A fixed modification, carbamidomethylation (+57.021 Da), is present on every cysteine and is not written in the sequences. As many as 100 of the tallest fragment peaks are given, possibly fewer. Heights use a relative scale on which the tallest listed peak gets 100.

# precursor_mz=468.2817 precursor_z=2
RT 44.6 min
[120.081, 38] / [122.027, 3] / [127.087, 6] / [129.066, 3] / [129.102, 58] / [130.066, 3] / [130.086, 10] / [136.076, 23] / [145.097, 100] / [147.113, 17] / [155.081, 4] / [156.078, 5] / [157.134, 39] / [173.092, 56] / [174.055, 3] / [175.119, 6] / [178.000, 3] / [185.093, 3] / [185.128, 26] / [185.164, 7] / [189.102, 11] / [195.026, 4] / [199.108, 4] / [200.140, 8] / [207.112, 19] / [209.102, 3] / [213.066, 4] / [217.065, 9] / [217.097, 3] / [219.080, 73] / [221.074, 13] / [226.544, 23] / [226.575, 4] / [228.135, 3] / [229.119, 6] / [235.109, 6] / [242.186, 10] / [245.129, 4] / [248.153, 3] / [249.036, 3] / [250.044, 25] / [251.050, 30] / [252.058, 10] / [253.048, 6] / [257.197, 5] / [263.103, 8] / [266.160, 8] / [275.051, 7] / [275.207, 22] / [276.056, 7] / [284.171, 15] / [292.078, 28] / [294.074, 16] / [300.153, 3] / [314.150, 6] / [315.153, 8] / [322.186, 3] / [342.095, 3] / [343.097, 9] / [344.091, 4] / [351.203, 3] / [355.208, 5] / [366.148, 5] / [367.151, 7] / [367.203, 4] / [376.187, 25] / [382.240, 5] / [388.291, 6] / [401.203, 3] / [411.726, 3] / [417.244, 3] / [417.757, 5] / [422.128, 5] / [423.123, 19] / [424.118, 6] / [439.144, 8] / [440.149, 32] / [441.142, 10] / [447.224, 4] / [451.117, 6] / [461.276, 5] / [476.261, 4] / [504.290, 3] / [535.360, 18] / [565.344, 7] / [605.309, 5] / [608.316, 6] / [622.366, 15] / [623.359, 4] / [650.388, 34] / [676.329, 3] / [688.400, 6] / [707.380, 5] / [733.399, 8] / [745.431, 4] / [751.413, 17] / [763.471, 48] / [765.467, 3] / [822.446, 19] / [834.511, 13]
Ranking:
1) TAIDFLKK	99%
PTMs: none
Formula: C44H74N10O12
Theoretical neutral mass: 934.5488 Da
Mass error: +0.1 ppm
Bond coverage: 7 of 7
Organism: Fervidobacterium changbaicum
Neutral mass: 934.549 Da
Termini: one end was not made by the enzyme
Order not fixed by the main ion series: none
Peak identities: 120.081 (imm(F)); 129.102 (y1-H2O); 130.086 (y1-NH3); 145.097 (a2); 147.113 (y1); 155.081 (b2-H2O); 173.092 (b2); 257.197 (y2-H2O); 275.207 (y2); 300.153 (internal-AID); 376.187 (internal-IDF); 382.240 (y6^2); 388.291 (y3); 401.203 (b4); 417.757 (y7^2); 447.224 (internal-AIDF); 535.360 (y4); 650.388 (y5); 763.471 (y6); 834.511 (y7)

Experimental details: Sampled organism(s): Fervidobacterium changbaicum. Sample conditions: strain: CBS-1; genome: CP026721. The protease used was trypsin. The peptides were measured on Orbitrap Exploris 480.